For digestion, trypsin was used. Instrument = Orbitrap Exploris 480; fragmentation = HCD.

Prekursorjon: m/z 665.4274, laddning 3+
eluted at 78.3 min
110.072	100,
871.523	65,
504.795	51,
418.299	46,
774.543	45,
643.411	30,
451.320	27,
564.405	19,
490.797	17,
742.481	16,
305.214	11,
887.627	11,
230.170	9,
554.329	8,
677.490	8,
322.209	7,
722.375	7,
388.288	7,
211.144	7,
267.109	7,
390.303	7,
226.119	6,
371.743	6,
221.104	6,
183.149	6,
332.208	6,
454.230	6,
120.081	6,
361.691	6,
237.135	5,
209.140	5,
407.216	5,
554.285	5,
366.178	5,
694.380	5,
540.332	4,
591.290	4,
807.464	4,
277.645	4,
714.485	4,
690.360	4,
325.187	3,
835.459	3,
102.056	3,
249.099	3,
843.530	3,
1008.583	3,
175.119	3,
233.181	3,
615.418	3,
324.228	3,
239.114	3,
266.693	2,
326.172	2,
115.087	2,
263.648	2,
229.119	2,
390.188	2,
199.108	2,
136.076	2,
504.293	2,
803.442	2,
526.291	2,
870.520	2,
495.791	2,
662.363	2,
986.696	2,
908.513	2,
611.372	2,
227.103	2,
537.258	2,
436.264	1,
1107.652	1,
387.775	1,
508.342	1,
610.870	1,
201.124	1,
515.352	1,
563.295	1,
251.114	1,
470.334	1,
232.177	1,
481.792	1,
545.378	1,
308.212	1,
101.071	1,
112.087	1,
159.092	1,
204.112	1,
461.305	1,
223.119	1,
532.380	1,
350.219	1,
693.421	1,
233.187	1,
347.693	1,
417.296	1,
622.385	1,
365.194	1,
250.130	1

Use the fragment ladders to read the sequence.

The uncharged mass of the precursor at m/z 665.4274 (3+) is 1993.260 Da.

We read the y series from the C-terminus, starting from water plus a proton (19.018):
y1 451.320: +432.302 = K(+304.21)
y2 564.405: +113.085 = L/I
y3 677.490: +113.085 = L/I
y4 774.543: +97.053 = P
y5 887.627: +113.084 = L/I
y6 986.696: +99.069 = V
The last y ion falls 1007.57 short of MH+, which corresponds to residues left unassigned

For the b series, read from the N-terminus and start from a proton (1.007):
b1 418.299: +417.292 = L/I with the terminal +304.21
b2 515.352: +97.053 = P
b3 643.411: +128.059 = Q
b4 742.481: +99.070 = V
b5 871.523: +129.042 = E
b6 1008.583: +137.060 = H
b7 1107.652: +99.069 = V

The matched sequence, [+304.2071]-LPQVEHVLPLLK[+304.2071], has a theoretical mass of 1993.259 Da. Note that the steps do not separate L from I.

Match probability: 99%
Interpreted peaks: imm(H) (110.072), b5+ (871.523), b6++ (504.795), b1+ (418.299), y4+ (774.543), b3+ (643.411), y1+ (451.320), y2+ (564.405), b4+ (742.481), whole tag (305.214), y5+ (887.627), b7++ (554.329), y3+ (677.490), int. LP (211.144), int. EH (267.109), a1+ (390.303), int. PQ (226.119), int. LP-CO (183.149), int. PQVE (454.230), int. HV (237.135), int. HV-CO (209.140), int. VEH (366.178), int. PQVEH (591.290), a4+ (714.485), int. PQVEHV (690.360), int. PQV (325.187), imm(E) (102.056), int. EH-H2O (249.099), a5+ (843.530), b6+ (1008.583), a3+ (615.418), int. LPL (324.228), int. EH-CO (239.114), int. VE (229.119), b6-H2O++ (495.791), y6+ (986.696), b8++ 13C (611.372), b7+ (1107.652), y4++ (387.775), b8++ (610.870), int. VE-CO (201.124), b2+ (515.352), imm(Q) (101.071), int. HVL (350.219)